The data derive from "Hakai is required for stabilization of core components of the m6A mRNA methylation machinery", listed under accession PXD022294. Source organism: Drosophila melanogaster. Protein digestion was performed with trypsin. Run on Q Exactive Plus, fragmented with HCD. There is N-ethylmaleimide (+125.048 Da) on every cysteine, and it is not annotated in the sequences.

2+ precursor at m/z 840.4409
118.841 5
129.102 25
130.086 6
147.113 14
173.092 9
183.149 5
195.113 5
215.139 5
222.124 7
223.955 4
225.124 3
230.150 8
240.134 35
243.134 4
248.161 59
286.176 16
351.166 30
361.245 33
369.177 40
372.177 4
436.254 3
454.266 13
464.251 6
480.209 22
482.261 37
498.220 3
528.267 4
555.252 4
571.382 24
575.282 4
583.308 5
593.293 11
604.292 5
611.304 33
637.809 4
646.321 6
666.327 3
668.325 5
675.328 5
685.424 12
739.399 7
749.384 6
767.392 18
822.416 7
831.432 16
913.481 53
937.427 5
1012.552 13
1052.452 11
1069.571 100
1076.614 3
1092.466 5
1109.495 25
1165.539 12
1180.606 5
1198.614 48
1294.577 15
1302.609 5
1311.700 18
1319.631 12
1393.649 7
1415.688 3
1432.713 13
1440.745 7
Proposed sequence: [Gln->pyro-Glu]-QKELEGVCNPIITK
Confidence: 99%
Other possibilities: nothing close
PTMs: cyclisation to pyroglutamate on the N-terminus
Molecular formula: C74H122N18O24S
Monoisotopic mass: 1678.8600 Da
Precursor mass error: +4.3 ppm
Share of listed intensity explained: 83%
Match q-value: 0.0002
From protein: Heat shock 70 kDa protein cognate 4 (Hsc70-4, P11147)
Location: 596-609
Precursor neutral mass: 1678.867 Da
Residues the ladder does not order: Q1-K2, P10-I11
Peak assignments:
mz,ion
1069.571,y9
248.161,y2
913.481,y7
1198.614,y10
369.177,b3
482.261,b4
240.134,b2
361.245,y3
611.304,b5
351.166,b3-H2O
1109.495,b9
129.102,y1-H2O
571.382,y5
1311.700,y11
767.392,b7
831.432,precursor-H2O^2
147.113,y1
454.266,a4
1012.552,y8
1432.713,b12
1319.631,b11
685.424,y6
593.293,b5-H2O
230.150,y2-H2O
1440.745,y12
739.399,a7
222.124,b2-H2O
130.086,y1-NH3
749.384,b7-H2O
464.251,b4-H2O
1180.606,y10-H2O
583.308,a5
215.139,int IT
668.325,b6
1092.466,b9-NH3
1302.609,b11-NH3
243.134,int EL
555.252,b9^2
372.177,int ELE
225.124,int EL-H2O
1415.688,b12-NH3